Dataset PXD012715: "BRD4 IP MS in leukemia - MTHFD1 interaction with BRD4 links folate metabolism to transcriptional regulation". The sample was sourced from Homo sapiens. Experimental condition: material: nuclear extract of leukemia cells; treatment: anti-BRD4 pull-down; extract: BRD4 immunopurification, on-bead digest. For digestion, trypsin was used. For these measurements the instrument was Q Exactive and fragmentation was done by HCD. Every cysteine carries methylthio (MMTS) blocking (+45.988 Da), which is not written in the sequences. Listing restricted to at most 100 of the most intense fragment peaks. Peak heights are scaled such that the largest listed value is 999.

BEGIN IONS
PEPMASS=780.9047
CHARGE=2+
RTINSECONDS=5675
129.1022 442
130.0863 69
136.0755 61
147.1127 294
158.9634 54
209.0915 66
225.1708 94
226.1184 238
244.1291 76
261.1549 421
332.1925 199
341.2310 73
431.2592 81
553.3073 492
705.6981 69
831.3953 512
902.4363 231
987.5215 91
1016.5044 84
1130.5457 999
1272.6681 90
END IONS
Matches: {"RLAPDYDALDVANK": "99%"}
Modifications: none
Monoisotopic mass: 1559.7944 Da
Matched intensity: 83%
Cleavages seen: 8 of 13
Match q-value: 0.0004
Order not shown by the fragments: R1-A3, P4-D5, Y6-D7, L9-D10
Ion assignments: 1130.5457 is b10 | 831.3953 is b7 | 553.3073 is b5 | 129.1022 is y1-H2O | 261.1549 is y2 | 147.1127 is y1 | 902.4363 is b8 | 332.1925 is y3 | 431.2592 is y4 | 244.1291 is y2-NH3 | 341.2310 is b3 | 130.0863 is y1-NH3 | 136.0755 is imm Y